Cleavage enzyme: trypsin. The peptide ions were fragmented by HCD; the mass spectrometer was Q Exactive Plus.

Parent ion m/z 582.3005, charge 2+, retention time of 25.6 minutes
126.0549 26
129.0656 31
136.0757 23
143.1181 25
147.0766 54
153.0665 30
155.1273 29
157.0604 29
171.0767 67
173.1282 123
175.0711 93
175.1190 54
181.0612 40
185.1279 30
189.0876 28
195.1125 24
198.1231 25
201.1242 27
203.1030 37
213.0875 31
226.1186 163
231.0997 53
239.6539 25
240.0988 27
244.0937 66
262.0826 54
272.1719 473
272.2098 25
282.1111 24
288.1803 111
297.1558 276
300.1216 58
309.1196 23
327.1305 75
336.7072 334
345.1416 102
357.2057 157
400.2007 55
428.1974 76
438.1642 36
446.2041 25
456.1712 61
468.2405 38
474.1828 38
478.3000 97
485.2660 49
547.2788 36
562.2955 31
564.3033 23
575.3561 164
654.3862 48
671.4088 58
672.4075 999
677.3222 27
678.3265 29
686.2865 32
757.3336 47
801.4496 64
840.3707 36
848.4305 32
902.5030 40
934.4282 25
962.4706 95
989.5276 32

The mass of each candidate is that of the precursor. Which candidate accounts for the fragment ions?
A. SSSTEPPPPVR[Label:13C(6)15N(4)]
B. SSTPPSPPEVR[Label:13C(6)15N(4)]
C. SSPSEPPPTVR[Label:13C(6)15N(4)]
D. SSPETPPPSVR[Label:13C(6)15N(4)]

The peptide is SSSTEPPPPVR[Label:13C(6)15N(4)] (A).

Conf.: very strong, 99%
Labelled peaks: 147.0766 is a2, 157.0604 is b2-H2O, 171.0767 is int. ST-H2O, 175.0711 is b2, 185.1279 is y1, 189.0876 is int. ST, 195.1125 is int. PP, 203.1030 is int. TE-CO, 213.0875 is int. TE-H2O, 231.0997 is int. TE, 244.0937 is b3-H2O, 288.1803 is y5++, 336.7072 is y6++, 345.1416 is b4-H2O, 474.1828 is b5-H2O, 478.3000 is y4, 575.3561 is y5, 672.4075 is y6, 801.4496 is y7, 902.5030 is y8, 989.5276 is y9